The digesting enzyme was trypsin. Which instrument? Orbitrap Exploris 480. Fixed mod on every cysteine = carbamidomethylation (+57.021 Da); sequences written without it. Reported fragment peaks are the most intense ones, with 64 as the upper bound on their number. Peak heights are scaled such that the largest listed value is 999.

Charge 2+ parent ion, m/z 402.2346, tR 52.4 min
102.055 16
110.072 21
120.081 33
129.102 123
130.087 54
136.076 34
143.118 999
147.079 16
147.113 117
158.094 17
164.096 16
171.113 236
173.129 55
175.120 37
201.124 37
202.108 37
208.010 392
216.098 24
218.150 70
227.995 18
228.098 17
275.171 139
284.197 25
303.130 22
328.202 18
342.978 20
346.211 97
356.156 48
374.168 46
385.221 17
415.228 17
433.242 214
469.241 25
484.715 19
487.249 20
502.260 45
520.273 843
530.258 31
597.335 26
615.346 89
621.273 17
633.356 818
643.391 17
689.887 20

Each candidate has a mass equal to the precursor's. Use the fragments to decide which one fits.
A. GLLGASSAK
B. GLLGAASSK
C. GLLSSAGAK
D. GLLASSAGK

C. How many b and y ions match? 6 for A, 5 for B, 9 for C and 6 for D.

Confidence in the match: very high
Ion assignments: 147.113 is y1 | 218.150 is y2 | 275.171 is y3 | 346.211 is y4 | 433.242 is y5 | 520.273 is y6 | 633.356 is y7 | 171.113 is b2 | 284.197 is b3 | 129.102 is y1-H2O | 130.087 is y1-NH3 | 201.124 is y2-NH3 | 415.228 is y5-H2O | 502.260 is y6-H2O | 615.346 is y7-H2O | 143.118 is a2 | 216.098 is internal SAG | 303.130 is internal SSAG